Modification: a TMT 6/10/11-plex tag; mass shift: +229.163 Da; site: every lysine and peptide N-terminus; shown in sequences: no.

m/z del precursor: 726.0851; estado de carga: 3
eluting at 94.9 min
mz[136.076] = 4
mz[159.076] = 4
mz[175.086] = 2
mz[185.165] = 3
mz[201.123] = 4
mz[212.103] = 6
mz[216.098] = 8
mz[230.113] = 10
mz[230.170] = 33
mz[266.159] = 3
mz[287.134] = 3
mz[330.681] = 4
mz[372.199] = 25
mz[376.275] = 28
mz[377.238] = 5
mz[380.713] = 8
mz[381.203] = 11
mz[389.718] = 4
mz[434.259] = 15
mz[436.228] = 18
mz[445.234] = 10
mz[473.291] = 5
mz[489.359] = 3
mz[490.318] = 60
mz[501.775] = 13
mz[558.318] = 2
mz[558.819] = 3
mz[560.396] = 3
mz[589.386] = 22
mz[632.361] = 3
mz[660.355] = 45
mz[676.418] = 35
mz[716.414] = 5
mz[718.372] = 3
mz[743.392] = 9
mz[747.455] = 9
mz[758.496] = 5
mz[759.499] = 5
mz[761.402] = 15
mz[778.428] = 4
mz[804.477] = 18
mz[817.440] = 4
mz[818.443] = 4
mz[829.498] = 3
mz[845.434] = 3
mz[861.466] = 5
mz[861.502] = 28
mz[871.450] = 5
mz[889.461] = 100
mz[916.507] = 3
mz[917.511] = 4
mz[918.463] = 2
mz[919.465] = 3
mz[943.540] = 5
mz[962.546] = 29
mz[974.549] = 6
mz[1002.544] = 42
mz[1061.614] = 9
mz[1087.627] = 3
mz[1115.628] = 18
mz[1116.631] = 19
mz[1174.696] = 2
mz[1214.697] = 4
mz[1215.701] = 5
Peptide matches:
#1 FGPETQILVTGGASVNK [high]
Modified residues: only the fixed ones
Chemical formula: C92[13C]8H164N22[15N]2O29
Monoisotopic mass: 2175.2305 Da
Cleavages seen: 15 of 16
Organism: Drosophila melanogaster
Neutral mass: 2175.233 Da
Peaks accounted for:
TG internal	159.08
VT internal	201.12
TQ-H2O internal	212.10
TGG internal	216.10
TQ internal	230.11
intact tag	230.17
TGGA internal	287.13
y1	376.28
b1	377.24
b2	434.26
y2-NH3	473.29
y2	490.32
y3	589.39
a4	632.36
b4	660.36
y4	676.42
b5-H2O	743.39
y5	747.46
b5	761.40
y6	804.48
a6	861.47
y7	861.50
b6-H2O	871.45
b6	889.46
y8	962.55
a7	974.55
b7	1002.54
y9	1061.61
a8	1087.63
b8	1115.63
b8 isotope	1116.63
y10	1174.70
b9	1214.70
b9 isotope	1215.70

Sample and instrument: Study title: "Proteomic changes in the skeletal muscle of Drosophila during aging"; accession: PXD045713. Origin (species): Drosophila melanogaster. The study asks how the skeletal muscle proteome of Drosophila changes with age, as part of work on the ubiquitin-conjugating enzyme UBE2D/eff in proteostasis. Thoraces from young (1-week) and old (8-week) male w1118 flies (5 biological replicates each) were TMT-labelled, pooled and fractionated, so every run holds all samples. Experimental condition: run type: fraction series; strain: w1118; material: thorax (skeletal muscle), male; mixed conditions: age 1 week and 8 weeks; fraction: 2. The sample was digested using trypsin. Instrument: Orbitrap Fusion, HCD.